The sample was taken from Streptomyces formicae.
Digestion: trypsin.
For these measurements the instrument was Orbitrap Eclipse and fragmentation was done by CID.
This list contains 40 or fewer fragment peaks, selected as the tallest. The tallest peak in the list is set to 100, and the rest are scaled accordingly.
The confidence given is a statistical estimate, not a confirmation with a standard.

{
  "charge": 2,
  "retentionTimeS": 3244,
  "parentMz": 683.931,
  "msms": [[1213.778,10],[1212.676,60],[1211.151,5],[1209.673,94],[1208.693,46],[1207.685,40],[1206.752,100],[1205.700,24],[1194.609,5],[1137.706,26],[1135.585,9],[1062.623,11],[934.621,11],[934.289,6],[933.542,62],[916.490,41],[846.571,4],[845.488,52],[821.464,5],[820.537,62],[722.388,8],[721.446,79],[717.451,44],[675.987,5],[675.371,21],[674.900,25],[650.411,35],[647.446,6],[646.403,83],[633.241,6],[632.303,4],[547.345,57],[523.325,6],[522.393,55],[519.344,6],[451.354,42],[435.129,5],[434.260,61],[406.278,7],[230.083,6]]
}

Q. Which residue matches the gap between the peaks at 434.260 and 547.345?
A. A difference of 113.085 is observed; it matches leucine or isoleucine (L/I), residue mass 113.084.

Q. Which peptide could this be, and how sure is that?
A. (+304.21)-EIVAQAK(+304.21)
How sure: 99%

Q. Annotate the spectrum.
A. 406.278: a1, 434.260: b1, 519.344: a2, 547.345: b2, 646.403: b3, 650.411: y3, 674.900: parent-H2O++, 717.451: b4, 721.446: y4, 820.537: y5, 845.488: b5

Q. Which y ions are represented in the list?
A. y3, y4 and y5.

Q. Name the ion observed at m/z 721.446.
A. The ion at m/z 721.446 is y4, corresponding to the last 4 residues (AQAK), charge 1+.